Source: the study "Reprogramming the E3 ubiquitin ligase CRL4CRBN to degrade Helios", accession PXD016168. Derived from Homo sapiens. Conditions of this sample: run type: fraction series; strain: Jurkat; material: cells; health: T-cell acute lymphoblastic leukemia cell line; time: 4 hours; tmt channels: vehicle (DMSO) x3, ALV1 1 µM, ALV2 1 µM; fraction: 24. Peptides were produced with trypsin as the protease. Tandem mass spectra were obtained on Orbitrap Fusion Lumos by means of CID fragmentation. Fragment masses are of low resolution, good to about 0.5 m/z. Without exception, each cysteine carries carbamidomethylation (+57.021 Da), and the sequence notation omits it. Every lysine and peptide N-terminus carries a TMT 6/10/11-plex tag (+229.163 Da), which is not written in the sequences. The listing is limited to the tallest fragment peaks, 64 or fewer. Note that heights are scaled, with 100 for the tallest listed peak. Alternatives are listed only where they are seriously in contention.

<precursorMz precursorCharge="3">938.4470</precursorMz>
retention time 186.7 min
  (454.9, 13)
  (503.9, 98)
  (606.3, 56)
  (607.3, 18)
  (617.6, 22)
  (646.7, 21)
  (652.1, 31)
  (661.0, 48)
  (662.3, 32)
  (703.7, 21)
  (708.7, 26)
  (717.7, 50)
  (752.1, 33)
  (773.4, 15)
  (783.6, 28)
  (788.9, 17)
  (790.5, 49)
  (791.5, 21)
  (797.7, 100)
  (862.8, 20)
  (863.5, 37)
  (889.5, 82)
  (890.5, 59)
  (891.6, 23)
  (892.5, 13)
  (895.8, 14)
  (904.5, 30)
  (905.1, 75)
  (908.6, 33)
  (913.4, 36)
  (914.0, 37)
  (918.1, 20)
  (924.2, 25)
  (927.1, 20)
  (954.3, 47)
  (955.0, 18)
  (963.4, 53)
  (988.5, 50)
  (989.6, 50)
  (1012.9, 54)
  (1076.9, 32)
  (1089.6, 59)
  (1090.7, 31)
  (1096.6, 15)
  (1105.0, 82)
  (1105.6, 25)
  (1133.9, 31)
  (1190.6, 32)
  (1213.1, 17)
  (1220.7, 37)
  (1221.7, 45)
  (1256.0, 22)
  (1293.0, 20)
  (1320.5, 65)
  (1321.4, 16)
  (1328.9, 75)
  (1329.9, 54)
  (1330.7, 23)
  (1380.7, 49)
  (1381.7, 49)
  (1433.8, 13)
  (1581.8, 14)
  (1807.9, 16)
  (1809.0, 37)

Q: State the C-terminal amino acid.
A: It is arginine (R).

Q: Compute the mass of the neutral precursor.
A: 2812.319 Da, i.e. (m/z − 1.00728) × 3.

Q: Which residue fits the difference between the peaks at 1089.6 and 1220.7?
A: A gap of 131.1 fits methionine (M), residue mass 131.0.

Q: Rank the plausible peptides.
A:
* CTDREDINSLCMTVVQNLMER: high

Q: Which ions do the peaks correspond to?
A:
503.9 → b6++
606.3 → b3+
607.3 → b3+ isotope
617.6 → b8++
661.0 → b9++
662.3 → y5+
717.7 → b10++
773.4 → y6-NH3+
790.5 → y6+
791.5 → y6+ isotope
797.7 → b11++
862.8 → b12++
889.5 → y7+
890.5 → y7+ isotope
904.5 → y15++ or b13-H2O++
913.4 → b13++
963.4 → b14++
988.5 → y8+
1012.9 → b15++
1076.9 → b16++
1089.6 → y9+
1090.7 → y9+ isotope
1105.0 → y18++
1133.9 → b17++
1220.7 → y10+
1256.0 → b19++
1320.5 → b20++ or b9+
1380.7 → y11+
1381.7 → y11+ isotope
1433.8 → b10+
1807.9 → y15+

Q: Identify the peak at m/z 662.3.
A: The ion y5+ gives the peak at m/z 662.3; it corresponds to the last 5 residues (NLMER), charge 1+.

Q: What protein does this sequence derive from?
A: Hydroxymethylglutaryl-CoA synthase, cytoplasmic (HMGCS1, Q01581), residues 59 to 79.